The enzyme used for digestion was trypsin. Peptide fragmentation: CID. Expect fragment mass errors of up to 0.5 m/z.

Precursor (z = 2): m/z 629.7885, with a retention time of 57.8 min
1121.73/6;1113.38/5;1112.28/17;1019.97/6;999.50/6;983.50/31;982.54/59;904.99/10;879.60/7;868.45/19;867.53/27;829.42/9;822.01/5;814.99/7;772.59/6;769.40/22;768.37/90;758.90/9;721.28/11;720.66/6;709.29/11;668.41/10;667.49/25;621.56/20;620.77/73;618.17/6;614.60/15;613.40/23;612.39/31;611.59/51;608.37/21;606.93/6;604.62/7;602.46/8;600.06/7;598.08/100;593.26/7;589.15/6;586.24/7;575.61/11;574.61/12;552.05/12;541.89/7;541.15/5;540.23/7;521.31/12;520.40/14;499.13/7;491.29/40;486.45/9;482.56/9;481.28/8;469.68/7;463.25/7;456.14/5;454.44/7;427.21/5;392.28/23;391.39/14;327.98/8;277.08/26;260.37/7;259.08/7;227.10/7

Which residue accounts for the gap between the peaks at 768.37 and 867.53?
That is a gap of 99.16, so it matches valine (V) (residue mass 99.07).

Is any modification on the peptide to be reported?
Yes. Modification entry: oxidation on M1.

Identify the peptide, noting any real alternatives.
  M(ox)EDVTFEMLK, probability 99%

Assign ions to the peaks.
259.08 [b2-H2O], 260.37 [y2], 277.08 [b2], 391.39 [y3], 392.28 [b3], 463.25 [a4], 491.29 [b4], 520.40 [y4], 620.77 [precursor-H2O++], 667.49 [y5], 668.41 [y5 isotope], 768.37 [y6], 769.40 [y6 isotope], 867.53 [y7], 868.45 [b7], 982.54 [y8], 983.50 [y8 isotope], 999.50 [b8]

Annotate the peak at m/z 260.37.
m/z 260.37 is due to y2, that is, the last 2 residues (LK), charge 1+.